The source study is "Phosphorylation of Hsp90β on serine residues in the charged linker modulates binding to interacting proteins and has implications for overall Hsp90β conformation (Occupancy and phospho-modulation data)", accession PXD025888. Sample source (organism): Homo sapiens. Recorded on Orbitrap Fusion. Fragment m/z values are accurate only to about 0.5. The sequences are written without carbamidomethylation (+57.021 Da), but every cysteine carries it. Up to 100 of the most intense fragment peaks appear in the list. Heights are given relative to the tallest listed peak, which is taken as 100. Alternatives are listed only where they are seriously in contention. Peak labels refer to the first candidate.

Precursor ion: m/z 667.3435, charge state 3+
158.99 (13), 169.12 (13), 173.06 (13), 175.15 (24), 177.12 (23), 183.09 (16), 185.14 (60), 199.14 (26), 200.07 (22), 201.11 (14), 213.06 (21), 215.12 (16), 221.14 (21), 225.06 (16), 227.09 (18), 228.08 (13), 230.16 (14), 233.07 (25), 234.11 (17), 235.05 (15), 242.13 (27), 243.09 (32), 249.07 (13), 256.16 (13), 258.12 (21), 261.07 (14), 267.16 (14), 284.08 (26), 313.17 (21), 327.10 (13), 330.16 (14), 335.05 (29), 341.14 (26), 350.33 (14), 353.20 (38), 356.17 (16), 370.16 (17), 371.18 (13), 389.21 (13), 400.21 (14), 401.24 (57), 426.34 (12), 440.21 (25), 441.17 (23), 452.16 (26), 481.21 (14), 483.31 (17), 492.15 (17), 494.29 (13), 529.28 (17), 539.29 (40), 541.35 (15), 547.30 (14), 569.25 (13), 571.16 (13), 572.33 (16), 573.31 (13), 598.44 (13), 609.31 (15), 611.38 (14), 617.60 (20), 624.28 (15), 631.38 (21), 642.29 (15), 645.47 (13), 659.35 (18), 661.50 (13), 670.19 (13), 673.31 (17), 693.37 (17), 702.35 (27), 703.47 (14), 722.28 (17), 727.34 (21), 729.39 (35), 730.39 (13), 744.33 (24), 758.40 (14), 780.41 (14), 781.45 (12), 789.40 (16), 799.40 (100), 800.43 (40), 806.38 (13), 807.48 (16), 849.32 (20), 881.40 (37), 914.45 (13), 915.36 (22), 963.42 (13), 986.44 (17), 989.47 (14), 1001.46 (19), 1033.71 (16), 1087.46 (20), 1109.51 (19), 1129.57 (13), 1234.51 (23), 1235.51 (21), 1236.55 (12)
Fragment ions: 185.14 [y1]; 256.16 [y2]; 353.20 [y3]; 539.29 [y5]; 702.35 [y6]; 799.40 [y7]; 914.45 [y8]; 1001.46 [y9]; 1129.57 [y10]; 213.06 [b2]; 341.14 [b3]; 483.31 [b5]; 611.38 [b6]; 758.40 [b7]; 313.17 [a3]; 703.47 [y6 isotope]; 800.43 [y7 isotope]
Suggested sequence: LVQAAQM(ox)LQSDPYSVPAR(+10) [99%]
Modified residues: oxidation on M7 and a heavy SILAC label on R18
Elemental formula: C80[13C]6H140N20[15N]4O28S
Calculated mass: 1999.0072 Da
Error: +0.7 ppm
Share of listed intensity explained: 25%
Bond coverage: 14 of 17
Protein match: Vinculin (VCL, P18206)
Location: 88-105
Species: Homo sapiens
Precursor neutral mass: 1999.009 Da
Residues the ladder does not order: L1-V2, S14-V15